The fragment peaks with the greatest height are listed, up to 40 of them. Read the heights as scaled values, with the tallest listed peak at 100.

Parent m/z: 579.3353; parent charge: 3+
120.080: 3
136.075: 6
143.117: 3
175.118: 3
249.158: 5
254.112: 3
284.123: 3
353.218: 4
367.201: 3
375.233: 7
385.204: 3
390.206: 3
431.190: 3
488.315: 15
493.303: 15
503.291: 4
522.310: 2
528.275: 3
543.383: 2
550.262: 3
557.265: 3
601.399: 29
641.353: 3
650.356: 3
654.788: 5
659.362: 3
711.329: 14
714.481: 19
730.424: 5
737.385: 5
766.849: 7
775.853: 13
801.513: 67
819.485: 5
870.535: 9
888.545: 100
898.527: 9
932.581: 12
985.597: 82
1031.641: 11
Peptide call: YLADNKVLFEGILLK
Chance of being right: 0.40
Lower-ranked matches: YLADNKVIFEGILLK - 0.40
Peak annotations (best match): y5 = 543.383, y7 = 819.485, y8 = 932.581, y9 = 1031.641, y13^2 = 730.424, a2 = 249.158, imm F = 120.080, imm Y = 136.075

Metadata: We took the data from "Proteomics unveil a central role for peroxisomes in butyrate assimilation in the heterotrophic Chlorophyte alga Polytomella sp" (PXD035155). The biological material was derived from Polytomella sp. SAG 198.80. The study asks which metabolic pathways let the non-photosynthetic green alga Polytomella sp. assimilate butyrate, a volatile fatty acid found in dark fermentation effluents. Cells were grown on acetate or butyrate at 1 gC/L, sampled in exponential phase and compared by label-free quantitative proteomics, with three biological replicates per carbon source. Conditions of this sample: strain: SAG 198.80; material: cells; medium: HAP medium with acetate (1 gC/L); time: exponential growth phase. Digested with trypsin. For these measurements the instrument was Q Exactive HF.